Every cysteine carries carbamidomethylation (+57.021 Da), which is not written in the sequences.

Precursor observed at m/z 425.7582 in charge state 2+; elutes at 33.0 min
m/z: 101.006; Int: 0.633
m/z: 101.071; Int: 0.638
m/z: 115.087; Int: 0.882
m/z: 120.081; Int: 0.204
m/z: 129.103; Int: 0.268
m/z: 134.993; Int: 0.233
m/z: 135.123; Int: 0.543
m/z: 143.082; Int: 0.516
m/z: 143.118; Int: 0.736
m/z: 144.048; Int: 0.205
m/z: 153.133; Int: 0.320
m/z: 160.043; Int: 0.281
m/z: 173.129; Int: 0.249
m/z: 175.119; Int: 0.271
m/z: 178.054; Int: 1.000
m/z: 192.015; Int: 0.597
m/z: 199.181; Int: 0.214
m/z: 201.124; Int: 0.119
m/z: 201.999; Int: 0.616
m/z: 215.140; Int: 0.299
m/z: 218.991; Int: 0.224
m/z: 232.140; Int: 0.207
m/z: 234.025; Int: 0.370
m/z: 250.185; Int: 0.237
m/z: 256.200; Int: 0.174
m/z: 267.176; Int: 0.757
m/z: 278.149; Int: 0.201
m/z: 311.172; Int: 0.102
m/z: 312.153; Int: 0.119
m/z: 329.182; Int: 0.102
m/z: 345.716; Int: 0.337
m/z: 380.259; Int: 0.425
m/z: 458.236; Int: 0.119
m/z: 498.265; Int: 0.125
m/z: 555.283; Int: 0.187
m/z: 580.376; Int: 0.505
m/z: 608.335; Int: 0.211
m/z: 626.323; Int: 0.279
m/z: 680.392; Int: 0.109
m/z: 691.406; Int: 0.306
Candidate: AAQSLLNK(+6)
Confidence: 0.99
Calculated mass: 849.5015 Da
Precursor error: +0.4 ppm
Matched intensity: 39%
Cleavages seen: 5 of 7
Observed mass: 849.502 Da
Residues whose order the peaks leave open: S4-L5
Peak assignments: 101.071 Q immonium; 115.087 a2; 135.123 y1-H2O; 143.082 b2; 153.133 y1; 267.176 y2; 311.172 QSL-H2O internal; 329.182 QSL internal; 345.716 y6-H2O++; 380.259 y3; 580.376 y5; 691.406 y6-NH3

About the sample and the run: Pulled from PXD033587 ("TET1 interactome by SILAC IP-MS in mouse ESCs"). The sample was sourced from Mus musculus. The study asks whether TET1 has catalytic activity-independent functions at bivalent genes in mouse embryonic stem cells by mapping its protein interactome. FLAG-tagged TET1 immunoprecipitates were compared with empty-vector immunoprecipitates by SILAC, in two label-swapped biological replicates. Sample conditions: material: embryonic stem cells; silac mix: Tet1 FLAG IP (light) vs empty vector IP (heavy). Proteins were subjected to digestion with trypsin. Instrument: LTQ Orbitrap Velos; fragmentation: HCD.